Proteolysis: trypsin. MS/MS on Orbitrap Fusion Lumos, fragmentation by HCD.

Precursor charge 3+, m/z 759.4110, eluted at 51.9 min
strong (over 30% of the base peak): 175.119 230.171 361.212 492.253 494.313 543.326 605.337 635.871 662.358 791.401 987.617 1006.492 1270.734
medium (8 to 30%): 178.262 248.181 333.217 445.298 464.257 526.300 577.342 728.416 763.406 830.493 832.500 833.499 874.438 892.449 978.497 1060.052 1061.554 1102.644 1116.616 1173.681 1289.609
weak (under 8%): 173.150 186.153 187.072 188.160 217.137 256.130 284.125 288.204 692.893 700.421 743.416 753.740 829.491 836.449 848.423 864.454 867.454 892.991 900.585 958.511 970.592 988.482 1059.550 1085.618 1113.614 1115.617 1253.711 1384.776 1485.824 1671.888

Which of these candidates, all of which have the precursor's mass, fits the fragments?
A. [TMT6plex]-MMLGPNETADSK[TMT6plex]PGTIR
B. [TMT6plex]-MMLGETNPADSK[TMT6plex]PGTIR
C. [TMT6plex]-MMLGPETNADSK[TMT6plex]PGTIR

The answer is B.

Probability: 99%
What each peak is: 175.119 is y1, 187.072 is internal-GE, 230.171 is cleaved tag, 256.130 is internal-PGT, 284.125 is internal-PAD, 288.204 is y2, 333.217 is a1, 361.212 is b1, 445.298 is internal-SK[TMT6plex], 464.257 is a2, 492.253 is b2, 494.313 is y7 2+, 526.300 is y5-NH3, 543.326 is y5, 577.342 is a3, 605.337 is b3, 635.871 is y10 2+, 662.358 is b4, 692.893 is y11 2+, 728.416 is internal-PADSK[TMT6plex], 743.416 is y12 2+, 753.740 is parent-NH3 3+, 763.406 is a5, 791.401 is b5, 836.449 is y14 2+, 864.454 is a6, 867.454 is b12 2+, 874.438 is b6-H2O, 892.449 is b6, 892.991 is y15 2+, 900.585 is y6, 958.511 is y16 2+, 970.592 is y7-NH3, 978.497 is a7, 987.617 is y7, 988.482 is b7-H2O, 1006.492 is b7, 1085.618 is y8-NH3, 1102.644 is y8, 1173.681 is y9, 1253.711 is y10-NH3, 1270.734 is y10, 1289.609 is b10, 1384.776 is y11, 1485.824 is y12, 1671.888 is y14